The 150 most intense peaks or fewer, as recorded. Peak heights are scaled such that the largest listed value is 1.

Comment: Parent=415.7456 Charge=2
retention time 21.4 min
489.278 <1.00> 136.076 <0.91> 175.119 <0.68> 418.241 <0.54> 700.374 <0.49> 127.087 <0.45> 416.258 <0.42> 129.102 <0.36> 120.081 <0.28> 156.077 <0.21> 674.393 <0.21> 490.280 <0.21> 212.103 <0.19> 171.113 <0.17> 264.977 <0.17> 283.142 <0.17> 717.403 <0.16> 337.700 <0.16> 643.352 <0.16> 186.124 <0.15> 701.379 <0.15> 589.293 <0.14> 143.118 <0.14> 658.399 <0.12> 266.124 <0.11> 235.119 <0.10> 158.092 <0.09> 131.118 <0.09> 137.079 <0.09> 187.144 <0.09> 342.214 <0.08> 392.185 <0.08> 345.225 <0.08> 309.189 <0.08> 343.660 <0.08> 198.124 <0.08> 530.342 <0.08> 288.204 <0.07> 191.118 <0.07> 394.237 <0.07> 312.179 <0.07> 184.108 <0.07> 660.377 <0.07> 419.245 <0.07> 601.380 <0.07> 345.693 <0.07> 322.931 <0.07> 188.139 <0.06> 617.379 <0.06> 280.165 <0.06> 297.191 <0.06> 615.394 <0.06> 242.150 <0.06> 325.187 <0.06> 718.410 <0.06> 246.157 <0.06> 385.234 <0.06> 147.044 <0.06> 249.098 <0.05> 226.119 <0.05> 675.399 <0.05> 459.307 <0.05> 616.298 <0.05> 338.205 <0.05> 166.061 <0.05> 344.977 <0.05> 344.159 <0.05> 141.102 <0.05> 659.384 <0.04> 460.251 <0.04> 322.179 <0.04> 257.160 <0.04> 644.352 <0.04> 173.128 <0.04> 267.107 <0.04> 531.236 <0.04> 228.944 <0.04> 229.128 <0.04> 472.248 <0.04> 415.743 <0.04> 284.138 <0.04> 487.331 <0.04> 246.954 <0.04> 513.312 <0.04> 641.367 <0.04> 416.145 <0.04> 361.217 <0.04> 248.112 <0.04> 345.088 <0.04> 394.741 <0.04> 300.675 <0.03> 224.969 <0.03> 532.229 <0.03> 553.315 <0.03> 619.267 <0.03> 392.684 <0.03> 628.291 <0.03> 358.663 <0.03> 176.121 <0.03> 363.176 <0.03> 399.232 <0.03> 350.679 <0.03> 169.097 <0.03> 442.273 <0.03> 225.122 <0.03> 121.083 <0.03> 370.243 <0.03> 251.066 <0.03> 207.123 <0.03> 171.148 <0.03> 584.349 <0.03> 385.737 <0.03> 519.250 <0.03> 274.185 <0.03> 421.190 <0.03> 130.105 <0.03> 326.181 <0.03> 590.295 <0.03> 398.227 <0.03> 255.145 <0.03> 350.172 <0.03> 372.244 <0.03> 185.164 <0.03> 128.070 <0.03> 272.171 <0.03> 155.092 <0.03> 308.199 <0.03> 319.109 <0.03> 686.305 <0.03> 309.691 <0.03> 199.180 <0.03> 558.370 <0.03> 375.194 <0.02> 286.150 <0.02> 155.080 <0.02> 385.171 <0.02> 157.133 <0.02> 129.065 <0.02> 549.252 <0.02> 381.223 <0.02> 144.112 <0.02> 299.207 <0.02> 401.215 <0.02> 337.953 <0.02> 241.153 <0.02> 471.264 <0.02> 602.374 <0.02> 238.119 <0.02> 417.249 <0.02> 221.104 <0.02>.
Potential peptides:
  LGK(carb)AGSVR, probability 90%
Molecular formula: C34H63N13O11; Mass error: -0.4 ppm; Explained intensity: 35%; Bond coverage: 7 of 7; Protein match: T-complex protein 1 subunit epsilon (PTSG_10217, F2UQN0); Location: 349-356; Protein's organism: Salpingoeca rosetta; Residues the ladder does not order: none
Peak assignments:
143.118,a2
158.092,y1-NH3
171.113,b2
175.119,y1
176.121,y1 iso1
198.124,b4-H2O^2
257.160,y2-NH3
274.185,y2
322.179,y6-NH3^2
325.187,b3-NH3
342.214,b3
361.217,y3
401.215,y4-NH3
415.743,precursor^2
418.241,y4
419.245,y4 iso1
471.264,y5-H2O
472.248,y5-NH3
489.278,y5
490.280,y5 iso1
643.352,y6-NH3
644.352,y6-NH3 iso1
660.377,y6
700.374,y7-NH3
701.379,y7-NH3 iso1
717.403,y7
718.410,y7 iso1

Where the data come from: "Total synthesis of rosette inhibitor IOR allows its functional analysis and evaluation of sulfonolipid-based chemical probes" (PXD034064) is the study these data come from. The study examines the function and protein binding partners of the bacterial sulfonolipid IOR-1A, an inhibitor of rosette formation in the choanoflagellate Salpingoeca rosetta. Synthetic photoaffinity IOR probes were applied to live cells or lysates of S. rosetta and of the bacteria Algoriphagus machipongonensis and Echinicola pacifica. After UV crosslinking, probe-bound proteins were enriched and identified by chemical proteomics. Protein digestion was performed with trypsin.